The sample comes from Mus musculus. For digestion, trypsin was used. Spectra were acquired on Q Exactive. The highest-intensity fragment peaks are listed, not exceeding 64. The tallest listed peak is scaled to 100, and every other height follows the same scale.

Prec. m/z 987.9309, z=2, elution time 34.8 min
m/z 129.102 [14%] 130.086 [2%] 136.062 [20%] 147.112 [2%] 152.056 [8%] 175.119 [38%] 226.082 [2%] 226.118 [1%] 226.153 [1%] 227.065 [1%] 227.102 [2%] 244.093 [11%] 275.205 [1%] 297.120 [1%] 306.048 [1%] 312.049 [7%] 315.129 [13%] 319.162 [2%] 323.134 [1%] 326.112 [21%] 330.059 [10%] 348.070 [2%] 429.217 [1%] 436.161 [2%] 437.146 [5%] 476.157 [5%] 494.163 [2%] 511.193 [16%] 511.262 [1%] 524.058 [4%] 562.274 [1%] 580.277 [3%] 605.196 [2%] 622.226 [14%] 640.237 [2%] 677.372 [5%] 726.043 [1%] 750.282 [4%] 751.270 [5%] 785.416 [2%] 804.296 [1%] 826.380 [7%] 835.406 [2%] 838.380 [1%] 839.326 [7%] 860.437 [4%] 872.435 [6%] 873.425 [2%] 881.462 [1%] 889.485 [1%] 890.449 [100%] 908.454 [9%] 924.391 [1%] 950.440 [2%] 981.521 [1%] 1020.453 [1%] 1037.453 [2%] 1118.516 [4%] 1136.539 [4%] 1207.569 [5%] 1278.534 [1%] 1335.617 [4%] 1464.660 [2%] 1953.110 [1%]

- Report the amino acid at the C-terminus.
  Arginine [R].

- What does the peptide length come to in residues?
  The peptide is 18 residues long.

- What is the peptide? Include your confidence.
  NEAIQAAHDSVAQEGQC[+47.9847]R
P(correct): 0.90

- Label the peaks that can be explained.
  m/z 175.119: y1
m/z 226.082: b2-H2O
m/z 227.065: b2-NH3
m/z 244.093: b2
m/z 297.120: b3-H2O
m/z 315.129: b3
m/z 326.112: y2
m/z 436.161: y3-H2O
m/z 437.146: y3-NH3
m/z 494.163: y4-NH3
m/z 511.193: y4
m/z 622.226: y5-H2O
m/z 640.237: y5
m/z 750.282: y6-H2O
m/z 751.270: y6-NH3
m/z 835.406: b8
m/z 839.326: y7
m/z 950.440: b9
m/z 1020.453: b10-NH3
m/z 1037.453: b10
m/z 1118.516: b11-H2O
m/z 1136.539: b11
m/z 1207.569: b12
m/z 1335.617: b13
m/z 1464.660: b14

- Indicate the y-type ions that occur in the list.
  y1, y2, y4, y5 and y7.

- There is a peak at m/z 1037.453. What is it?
  The peak at m/z 1037.453 is the ion b10, which here means the first 10 residues (NEAIQAAHDS), charge 1+.

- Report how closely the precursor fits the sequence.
  Calc. m/z 987.9321, error -1.3 ppm.